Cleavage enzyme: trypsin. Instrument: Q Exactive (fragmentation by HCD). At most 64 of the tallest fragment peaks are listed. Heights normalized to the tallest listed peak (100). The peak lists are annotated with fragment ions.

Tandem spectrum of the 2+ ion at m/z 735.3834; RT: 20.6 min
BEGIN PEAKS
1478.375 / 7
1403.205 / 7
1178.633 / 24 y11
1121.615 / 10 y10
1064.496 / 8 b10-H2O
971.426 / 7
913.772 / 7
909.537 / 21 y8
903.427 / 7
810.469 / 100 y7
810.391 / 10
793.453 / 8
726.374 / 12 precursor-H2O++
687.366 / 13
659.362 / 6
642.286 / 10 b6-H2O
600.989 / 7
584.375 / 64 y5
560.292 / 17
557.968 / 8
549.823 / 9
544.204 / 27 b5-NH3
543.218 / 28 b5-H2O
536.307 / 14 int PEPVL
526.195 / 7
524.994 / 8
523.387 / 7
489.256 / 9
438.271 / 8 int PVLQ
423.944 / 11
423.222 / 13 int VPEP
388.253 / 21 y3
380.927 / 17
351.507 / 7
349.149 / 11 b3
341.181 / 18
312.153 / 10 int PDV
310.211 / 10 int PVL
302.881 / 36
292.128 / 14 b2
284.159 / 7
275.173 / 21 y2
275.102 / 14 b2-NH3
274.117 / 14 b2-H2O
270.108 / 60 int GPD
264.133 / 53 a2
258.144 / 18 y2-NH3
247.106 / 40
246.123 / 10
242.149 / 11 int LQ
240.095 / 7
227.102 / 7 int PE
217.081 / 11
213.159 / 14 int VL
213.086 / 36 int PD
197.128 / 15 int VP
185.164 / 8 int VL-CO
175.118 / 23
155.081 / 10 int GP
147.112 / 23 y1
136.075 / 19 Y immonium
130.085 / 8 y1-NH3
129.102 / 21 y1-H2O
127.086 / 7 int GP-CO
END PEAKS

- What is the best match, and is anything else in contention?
  QYGPDVPEPVLQK, probability 99%

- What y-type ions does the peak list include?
  y1, y2, y3, y5, y7, y8, y10 and y11.

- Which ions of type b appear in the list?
  b2 and b3.

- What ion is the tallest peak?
  You are looking at y7 at m/z 810.469, which corresponds to the last 7 residues (PEPVLQK), charge 1+.

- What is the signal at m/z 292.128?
  The peak at m/z 292.128 comes from b2, that is, the first 2 residues (QY), charge 1+.